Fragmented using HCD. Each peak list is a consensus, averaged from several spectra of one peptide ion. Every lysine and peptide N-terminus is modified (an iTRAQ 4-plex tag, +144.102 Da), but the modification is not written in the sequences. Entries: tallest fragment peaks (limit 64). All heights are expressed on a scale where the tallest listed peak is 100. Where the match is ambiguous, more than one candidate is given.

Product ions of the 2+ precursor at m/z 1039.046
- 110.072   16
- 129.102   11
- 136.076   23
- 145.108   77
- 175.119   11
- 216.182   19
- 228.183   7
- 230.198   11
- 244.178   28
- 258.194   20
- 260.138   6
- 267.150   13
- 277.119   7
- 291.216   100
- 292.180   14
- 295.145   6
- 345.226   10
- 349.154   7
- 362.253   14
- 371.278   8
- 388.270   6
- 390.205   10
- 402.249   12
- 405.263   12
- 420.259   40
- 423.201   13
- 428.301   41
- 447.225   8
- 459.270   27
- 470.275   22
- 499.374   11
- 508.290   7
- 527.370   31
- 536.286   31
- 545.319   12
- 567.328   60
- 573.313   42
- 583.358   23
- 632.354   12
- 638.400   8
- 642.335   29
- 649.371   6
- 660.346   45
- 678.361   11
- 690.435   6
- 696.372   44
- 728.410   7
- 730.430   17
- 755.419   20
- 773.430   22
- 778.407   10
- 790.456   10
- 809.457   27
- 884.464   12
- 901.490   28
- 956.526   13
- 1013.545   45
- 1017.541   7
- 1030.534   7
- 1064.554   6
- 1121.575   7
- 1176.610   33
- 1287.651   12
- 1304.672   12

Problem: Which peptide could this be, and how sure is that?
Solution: VTNNSLQYGFIEFEK (0.99)

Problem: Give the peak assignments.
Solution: {"immonium Y": 136.076, "tag ion": 145.108, "a1": 216.182, "b1": 244.178, "internal EF": 277.119, "y1": 291.216, "b2": 345.226, "internal QYG": 349.154, "internal FIE": 390.205, "y2-H2O": 402.249, "y2": 420.259, "internal GFIE": 447.225, "b3": 459.270, "a4": 545.319, "y3": 567.328, "b4": 573.313, "a5": 632.354, "b5-H2O": 642.335, "b5": 660.346, "y4-H2O": 678.361, "y4": 696.372, "b6-H2O": 755.419, "b6": 773.430, "y5": 809.457, "b7-NH3": 884.464, "b7": 901.490, "y6": 956.526, "y7": 1013.545, "precursor-NH3++": 1030.534, "b8": 1064.554, "b9": 1121.575, "y8": 1176.610, "y9-NH3": 1287.651, "y9": 1304.672}